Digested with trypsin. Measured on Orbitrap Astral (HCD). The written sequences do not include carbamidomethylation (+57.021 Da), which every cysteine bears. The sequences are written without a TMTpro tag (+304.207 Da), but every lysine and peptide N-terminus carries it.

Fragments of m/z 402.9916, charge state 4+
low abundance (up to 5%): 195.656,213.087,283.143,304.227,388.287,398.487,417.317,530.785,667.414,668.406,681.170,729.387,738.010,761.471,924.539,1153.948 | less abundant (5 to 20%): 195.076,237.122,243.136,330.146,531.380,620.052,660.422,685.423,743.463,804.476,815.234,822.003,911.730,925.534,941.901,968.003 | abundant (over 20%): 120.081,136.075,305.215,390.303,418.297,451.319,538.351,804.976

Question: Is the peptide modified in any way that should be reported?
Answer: No modification to report.

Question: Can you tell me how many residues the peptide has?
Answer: 8 amino acid residues.

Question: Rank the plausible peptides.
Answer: LIETYFSK
Assignment confidence: 99%

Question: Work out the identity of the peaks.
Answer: {"y1 +K": 451.319, "y2 +S": 538.351, "y3 +F": 685.423, "b1 +L": 418.297, "b2 +I": 531.380, "b3 +E": 660.422, "b4 +T": 761.471, "b5 +Y": 924.539, "y3-18": 667.414, "y6-18(2+)": 530.785, "b4-18": 743.463, "a1": 390.303, "precursor-18(4+)": 398.487, "precursor(2+)": 804.976, "imm(F)": 120.081, "imm(Y)": 136.075, "whole tag": 305.215}

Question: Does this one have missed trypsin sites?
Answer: None.

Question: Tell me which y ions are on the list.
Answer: y1, y2 and y3.

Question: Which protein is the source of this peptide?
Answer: Myelin proteolipid protein (PLP1, P60201), residues 46 to 53.